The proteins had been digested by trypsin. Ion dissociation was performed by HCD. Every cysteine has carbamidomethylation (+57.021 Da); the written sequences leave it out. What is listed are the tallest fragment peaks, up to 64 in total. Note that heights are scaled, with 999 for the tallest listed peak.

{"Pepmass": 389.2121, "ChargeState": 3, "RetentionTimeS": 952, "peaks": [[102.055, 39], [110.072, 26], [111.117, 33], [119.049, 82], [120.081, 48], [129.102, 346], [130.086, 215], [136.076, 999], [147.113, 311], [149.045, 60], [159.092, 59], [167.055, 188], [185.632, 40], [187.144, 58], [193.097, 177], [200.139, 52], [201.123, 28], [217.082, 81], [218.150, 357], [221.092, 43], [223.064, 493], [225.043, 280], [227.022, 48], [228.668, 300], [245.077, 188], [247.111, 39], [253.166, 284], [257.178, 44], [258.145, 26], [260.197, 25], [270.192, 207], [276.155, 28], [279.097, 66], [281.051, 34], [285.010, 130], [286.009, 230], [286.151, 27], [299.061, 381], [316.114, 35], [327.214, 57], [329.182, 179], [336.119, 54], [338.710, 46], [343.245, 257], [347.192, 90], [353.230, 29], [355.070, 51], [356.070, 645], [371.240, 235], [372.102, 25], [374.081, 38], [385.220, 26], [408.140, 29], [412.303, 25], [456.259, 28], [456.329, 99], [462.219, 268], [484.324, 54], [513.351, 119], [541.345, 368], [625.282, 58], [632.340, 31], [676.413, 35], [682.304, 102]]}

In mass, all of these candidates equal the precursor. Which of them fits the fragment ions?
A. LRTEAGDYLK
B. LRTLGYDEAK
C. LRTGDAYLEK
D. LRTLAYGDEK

LRTLGYDEAK, candidate B.

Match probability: 99%
What each peak is: {"147.11": "y1", "218.15": "y2", "347.19": "y3", "462.22": "y4", "625.28": "y5", "682.30": "y6", "270.19": "b2", "371.24": "b3", "484.32": "b4", "541.35": "b5", "129.10": "y1-H2O", "130.09": "y1-NH3", "200.14": "y2-H2O", "201.12": "y2-NH3", "329.18": "y3-H2O", "253.17": "b2-NH3", "353.23": "b3-H2O", "343.25": "a3", "456.33": "a4", "513.35": "a5", "193.10": "internal-GY-CO", "217.08": "internal-DE-CO", "221.09": "internal-GY", "245.08": "internal-DE", "279.10": "internal-YD", "316.11": "internal-DEA", "336.12": "internal-GYD", "408.14": "internal-YDE", "102.06": "imm(E)", "136.08": "imm(Y)"}